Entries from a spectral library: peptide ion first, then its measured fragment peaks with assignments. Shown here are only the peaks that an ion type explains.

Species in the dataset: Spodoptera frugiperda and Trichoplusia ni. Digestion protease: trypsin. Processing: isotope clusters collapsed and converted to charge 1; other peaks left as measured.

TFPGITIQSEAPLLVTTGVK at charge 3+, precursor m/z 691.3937
120.081 3 immonium F; 147.113 3 y1; 155.082 9 internal PG; 183.149 11 internal PL-28; 199.072 4 internal SE-18; 211.144 10 internal PL;
215.137 3 internal IT; 217.083 9 internal SE; 221.128 57 a2; 249.124 16 b2; 268.166 10 internal PGI; 303.205 3 y3;
324.229 8 internal PLL; 369.214 4 internal PGIT; 404.252 5 y4; 464.295 27 y9^2; 482.299 8 internal PGITI; 505.301 23 y5;
604.367 21 y6; 610.359 16 internal PGITIQ; 717.450 41 y7; 830.534 19 y8; 927.592 100 y9; 998.615 21 y10;
1127.663 4 y11; 1214.698 16 y12; 1342.774 4 y13
Est. probability: 99%

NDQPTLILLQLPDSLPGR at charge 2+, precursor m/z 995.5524
175.119 2 y1; 181.097 2 internal PT-18; 199.108 2 internal PT; 230.077 12 b2; 329.193 28 y3; 341.110 5 b3-17;
358.136 20 b3; 425.279 10 internal PTLI; 529.309 34 y5; 538.362 6 internal PTLIL; 651.313 6 b6-18; 669.323 4 b6;
741.390 64 y7; 765.375 2 b7-17; 782.408 5 b7; 854.473 35 y8; 895.495 5 b8; 982.533 41 y9;
1095.617 58 y10; 1208.700 100 y11; 1321.785 65 y12; 1434.873 13 y13; 1535.926 4 y14; 1632.969 77 y15
Est. probability: 99%

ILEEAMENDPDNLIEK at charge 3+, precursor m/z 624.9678
129.102 6 y1-18; 147.112 6 y1; 199.181 21 a2; 227.176 11 b2; 258.145 7 y2-18; 276.157 5 y2;
312.121 5 internal EEA-18; 327.130 8 internal NDP; 330.131 6 internal EEA; 372.178 3 internal LEE; 389.240 7 y3; 440.215 8 internal PDNL;
443.212 9 internal LEEA; 528.303 3 a5; 553.298 3 internal PDNLI; 556.299 11 b5; 687.341 3 b6; 731.392 13 y6;
816.389 3 b7; 828.447 100 y7; 943.471 10 y8
Est. probability: 99%